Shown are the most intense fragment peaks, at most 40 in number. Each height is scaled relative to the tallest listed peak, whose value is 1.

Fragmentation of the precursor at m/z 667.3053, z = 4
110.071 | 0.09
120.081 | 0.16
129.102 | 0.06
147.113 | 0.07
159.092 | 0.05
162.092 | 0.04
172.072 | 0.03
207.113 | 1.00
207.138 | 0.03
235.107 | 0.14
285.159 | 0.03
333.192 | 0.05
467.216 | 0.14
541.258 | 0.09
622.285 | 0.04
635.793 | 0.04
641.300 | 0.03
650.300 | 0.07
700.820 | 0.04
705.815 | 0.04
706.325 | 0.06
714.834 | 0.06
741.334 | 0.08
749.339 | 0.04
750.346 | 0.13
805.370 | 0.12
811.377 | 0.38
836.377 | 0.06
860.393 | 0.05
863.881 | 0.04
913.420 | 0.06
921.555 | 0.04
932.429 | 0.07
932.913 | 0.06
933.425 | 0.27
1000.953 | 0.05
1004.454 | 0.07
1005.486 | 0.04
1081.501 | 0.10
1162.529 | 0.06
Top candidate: SFGNIFHHYYTHGTAPSC(+57.02)QQWK
Assignment confidence: 0.99
Next best: none
Precursor mass error: +0.0 ppm; Bond coverage: 13 of 21; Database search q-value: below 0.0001; Source protein: Synaptic plasticity regulator PANTS (A0A8D2ZZX8); Protein positions: 21-42; Taxon: Scophthalmus maximus
Assignments:
207.113: a2+
811.377: y20+++
933.425: y7+
120.081: imm. F
235.107: b2+
467.216: y7++
110.071: imm. H
650.300: y11++
1004.454: y8+
147.113: y1+
836.377: y6+
129.102: y1-H2O+
1162.529: y10+
860.393: y21+++
333.192: y2+
159.092: imm. W
1000.953: y16++
749.339: y5+
700.820: y12++
863.881: y14++
641.300: y11-H2O++
172.072: int. GN

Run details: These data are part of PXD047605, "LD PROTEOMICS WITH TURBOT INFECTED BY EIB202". This one is from Scophthalmus maximus. Recorded for this sample: material: liver lipid droplets; time: 48 hours post-injection; treatment: PBS injection (control). Enzyme: trypsin. The instrument was Q Exactive HF, and the fragmentation method was HCD.